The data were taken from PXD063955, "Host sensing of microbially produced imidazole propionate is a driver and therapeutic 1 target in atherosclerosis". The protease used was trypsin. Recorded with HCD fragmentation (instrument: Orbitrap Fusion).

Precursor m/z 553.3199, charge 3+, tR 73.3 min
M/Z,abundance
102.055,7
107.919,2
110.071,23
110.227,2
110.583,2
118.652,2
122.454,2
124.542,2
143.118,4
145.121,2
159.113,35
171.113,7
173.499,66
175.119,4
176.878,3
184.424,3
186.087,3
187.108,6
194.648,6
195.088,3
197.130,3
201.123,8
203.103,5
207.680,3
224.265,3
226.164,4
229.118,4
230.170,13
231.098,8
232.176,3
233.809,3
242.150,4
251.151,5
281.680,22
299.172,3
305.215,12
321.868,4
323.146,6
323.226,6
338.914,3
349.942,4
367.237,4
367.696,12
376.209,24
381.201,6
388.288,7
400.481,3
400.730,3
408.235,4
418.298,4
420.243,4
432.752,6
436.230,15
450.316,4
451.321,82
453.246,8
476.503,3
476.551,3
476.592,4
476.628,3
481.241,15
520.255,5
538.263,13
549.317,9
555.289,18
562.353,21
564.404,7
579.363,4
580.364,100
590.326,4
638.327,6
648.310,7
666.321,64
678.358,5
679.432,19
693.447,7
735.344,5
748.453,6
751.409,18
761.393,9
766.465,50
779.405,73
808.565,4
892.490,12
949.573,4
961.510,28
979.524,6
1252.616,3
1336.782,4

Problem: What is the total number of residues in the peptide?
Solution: A total of 12 residues.

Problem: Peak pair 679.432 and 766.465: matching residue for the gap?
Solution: The two peaks differ by 87.033; this matches serine (S), residue mass 87.032.

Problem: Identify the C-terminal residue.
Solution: That is lysine (K).

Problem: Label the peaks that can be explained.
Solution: 102.055 [immonium E]; 110.071 [immonium H]; 159.113 [SV-28 internal]; 186.087 [GQ internal]; 187.108 [SV internal]; 195.088 [HG internal]; 201.123 [IS internal]; 203.103 [a2]; 226.164 [y1^2]; 229.118 [VE internal]; 231.098 [b2]; 242.150 [QL internal]; 251.151 [LH internal]; 281.680 [y2-18^2]; 299.172 [GQL internal]; 305.215 [whole tag]; 323.146 [HGQ internal]; 381.201 [b7-18^2]; 436.230 [LHGQ internal]; 451.321 [y1]; 453.246 [a4]; 481.241 [b4]; 520.255 [b5-18]; 538.263 [b5]; 562.353 [y2-18]; 580.364 [y2]; 638.327 [a6]; 648.310 [b6-18]; 666.321 [b6]; 679.432 [y3]; 748.453 [y4-18]; 751.409 [a7]; 761.393 [b7-18]; 766.465 [y4]; 779.405 [b7]; 892.490 [b8]; 961.510 [b9-18]; 979.524 [b9]

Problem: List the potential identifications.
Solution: TELHGQLISVEK[TMTpro] (0.99)

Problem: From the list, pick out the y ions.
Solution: y1, y2, y3 and y4.